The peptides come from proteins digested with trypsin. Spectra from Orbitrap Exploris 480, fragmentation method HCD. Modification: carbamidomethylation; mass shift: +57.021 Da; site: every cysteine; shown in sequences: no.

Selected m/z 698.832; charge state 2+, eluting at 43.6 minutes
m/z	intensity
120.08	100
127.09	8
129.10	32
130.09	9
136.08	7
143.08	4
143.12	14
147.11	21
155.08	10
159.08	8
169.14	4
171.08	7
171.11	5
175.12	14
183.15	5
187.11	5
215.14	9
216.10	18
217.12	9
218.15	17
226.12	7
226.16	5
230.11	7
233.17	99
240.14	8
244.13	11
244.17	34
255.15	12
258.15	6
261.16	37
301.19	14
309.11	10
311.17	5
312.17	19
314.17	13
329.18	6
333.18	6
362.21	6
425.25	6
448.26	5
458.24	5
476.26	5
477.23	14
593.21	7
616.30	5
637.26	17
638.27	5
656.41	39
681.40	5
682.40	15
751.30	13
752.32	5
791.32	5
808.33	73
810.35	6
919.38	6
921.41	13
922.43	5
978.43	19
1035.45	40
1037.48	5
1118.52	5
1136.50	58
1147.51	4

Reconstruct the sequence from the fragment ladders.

The neutral mass is 1395.649 Da for the 2+ precursor at m/z 698.832.

From the C-terminus, the y series, with water plus one proton (19.018) as its origin:
y1 147.11: +128.09 = K
y2 218.15: +71.04 = A
y3 333.18: +115.03 = D
y5 477.23: +144.05 = a gap that may be G + S (this step gives no order)
y6 637.26: +160.03 = C(+57.02)
y7 751.30: +114.04 = N
y8 808.33: +57.03 = G
y9 921.41: +113.08 = L/I
y10 978.43: +57.02 = G
y11 1035.45: +57.02 = G
y12 1136.50: +101.05 = T
End of the y ladder to MH+: 260.16 = a gap that may be F + L/I (this step gives no order)

Stepping through the b ions from the N-terminus, beginning from a proton (1.007):
b2 261.16: +260.15 = a gap that may be F + L/I (this step gives no order)
b3 362.21: +101.05 = T

Sequence with mass gaps: <gap 260.15>TGGLGNC<gap 144.05>DAK. Leu and Ile weigh the same, so both are written L.

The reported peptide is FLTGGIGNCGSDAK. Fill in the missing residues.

260.15: FL, 260.152 by calculation
144.05: GS, 144.053 by calculation
Total: 1395.645 Da calculated, 1395.649 Da from the precursor.

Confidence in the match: confident, 99%
Ion assignments: 120.08 [immonium F], 129.10 [y1-H2O], 130.09 [y1-NH3], 143.12 [internal GI-CO], 147.11 [y1], 159.08 [internal TG], 171.11 [internal GI], 215.14 [internal LT], 216.10 [internal TGG], 218.15 [y2], 233.17 [a2], 261.16 [b2], 329.18 [internal LTGG], 333.18 [y3], 362.21 [b3], 458.24 [b5-H2O], 477.23 [y5], 637.26 [y6], 751.30 [y7], 808.33 [y8], 921.41 [y9], 978.43 [y10], 1035.45 [y11], 1136.50 [y12]